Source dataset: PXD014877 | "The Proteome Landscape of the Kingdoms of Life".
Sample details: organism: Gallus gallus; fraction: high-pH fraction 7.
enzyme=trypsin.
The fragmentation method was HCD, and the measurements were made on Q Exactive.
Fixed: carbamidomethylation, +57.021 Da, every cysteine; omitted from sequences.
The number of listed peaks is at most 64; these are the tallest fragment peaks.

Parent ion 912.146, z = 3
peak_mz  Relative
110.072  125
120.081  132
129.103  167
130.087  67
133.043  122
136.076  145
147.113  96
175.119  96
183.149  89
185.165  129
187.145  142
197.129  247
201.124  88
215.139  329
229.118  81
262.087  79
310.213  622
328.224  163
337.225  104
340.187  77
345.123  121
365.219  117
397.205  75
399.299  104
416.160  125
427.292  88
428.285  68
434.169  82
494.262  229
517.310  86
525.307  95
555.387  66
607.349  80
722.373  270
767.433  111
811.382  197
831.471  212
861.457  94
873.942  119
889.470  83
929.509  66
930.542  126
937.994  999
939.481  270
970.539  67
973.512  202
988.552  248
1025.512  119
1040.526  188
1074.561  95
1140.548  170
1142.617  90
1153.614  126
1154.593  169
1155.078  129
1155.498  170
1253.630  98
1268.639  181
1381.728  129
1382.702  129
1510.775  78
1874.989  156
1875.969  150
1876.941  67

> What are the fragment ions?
[(147.11, "y1"), (525.31, "y4"), (767.43, "y6"), (939.48, "y8"), (1040.53, "y9"), (1153.61, "y10"), (1268.64, "y11"), (1381.73, "y12"), (1510.78, "y13"), (889.47, "y16²⁺"), (1874.99, "y17"), (937.99, "y17²⁺"), (973.51, "y18²⁺"), (1074.56, "y20²⁺"), (215.14, "b2"), (328.22, "b3"), (427.29, "b4"), (129.10, "y1-H2O"), (130.09, "y1-NH3"), (197.13, "b2-H2O"), (310.21, "b3-H2O"), (187.15, "a2"), (399.30, "a4"), (201.12, "int(LD-CO)"), (229.12, "int(LD)"), (262.09, "int(CT)"), (340.19, "int(PLE)"), (365.22, "int(PGPL)"), (434.17, "int(CTTA)"), (494.26, "int(PGPLE)"), (607.35, "int(PGPLEL)"), (133.04, "immonium C(cam)"), (136.08, "immonium Y")]

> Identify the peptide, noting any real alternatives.
LTLVCTTAPGPLELDLTGDLESYKK
Conf.: 0.99
Could also be: none found

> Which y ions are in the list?
y1, y4, y6, y8, y9, y10, y11, y12, y13, y16, y17, y18 and y20.

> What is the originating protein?
Rho GDP-dissociation inhibitor 1 (ARHGDIA, F1P3P3, Gallus gallus), residues 75 to 99 (not unique: other genes encoding it, 1).

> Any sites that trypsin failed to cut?
1 missed, following K24.

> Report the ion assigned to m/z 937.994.
m/z 937.994 is due to y17²⁺, that is, the last 17 residues (PGPLELDLTGDLESYKK), charge 2+.